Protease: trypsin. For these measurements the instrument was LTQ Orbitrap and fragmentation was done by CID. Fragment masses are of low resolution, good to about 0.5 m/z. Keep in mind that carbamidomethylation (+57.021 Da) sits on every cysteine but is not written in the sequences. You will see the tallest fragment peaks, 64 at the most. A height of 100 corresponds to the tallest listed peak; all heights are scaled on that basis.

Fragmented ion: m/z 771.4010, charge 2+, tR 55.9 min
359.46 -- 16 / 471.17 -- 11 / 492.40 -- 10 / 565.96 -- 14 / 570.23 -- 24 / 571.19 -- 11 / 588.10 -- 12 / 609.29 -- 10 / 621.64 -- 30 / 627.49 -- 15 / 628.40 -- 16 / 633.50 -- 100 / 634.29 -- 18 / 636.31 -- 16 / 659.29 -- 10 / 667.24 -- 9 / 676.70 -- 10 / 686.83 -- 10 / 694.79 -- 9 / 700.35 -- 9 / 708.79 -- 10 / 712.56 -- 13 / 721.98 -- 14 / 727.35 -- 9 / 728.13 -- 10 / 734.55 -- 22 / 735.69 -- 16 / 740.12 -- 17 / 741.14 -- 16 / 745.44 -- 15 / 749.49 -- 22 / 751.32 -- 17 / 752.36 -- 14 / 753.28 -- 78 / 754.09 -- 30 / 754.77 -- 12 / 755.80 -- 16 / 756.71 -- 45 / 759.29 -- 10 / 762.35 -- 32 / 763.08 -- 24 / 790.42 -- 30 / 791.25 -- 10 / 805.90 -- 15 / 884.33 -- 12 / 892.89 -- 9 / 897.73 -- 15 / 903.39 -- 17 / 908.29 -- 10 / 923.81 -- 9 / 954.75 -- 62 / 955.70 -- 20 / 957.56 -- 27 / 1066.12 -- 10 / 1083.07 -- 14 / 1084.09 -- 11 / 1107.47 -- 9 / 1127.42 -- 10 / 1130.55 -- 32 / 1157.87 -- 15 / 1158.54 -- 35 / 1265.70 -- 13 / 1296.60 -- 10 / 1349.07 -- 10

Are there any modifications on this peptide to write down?
No reportable modification.

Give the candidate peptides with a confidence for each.
EFPDVGYIYVLAR 99%

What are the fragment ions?
y3+: 359.46
y5+: 621.64
b6-H2O+: 627.49
y11++: 633.50
y6+: 734.55
precursor-H2O++: 762.35
b7-H2O+: 790.42
b7-H2O+ 13C: 791.25
y7+: 897.73
y8+: 954.75
y8+ 13C: 955.70
y11+: 1265.70

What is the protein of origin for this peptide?
Fatty acyl-CoA reductase (Tb08.30K1.500, Q57TU9), residues 34 to 46.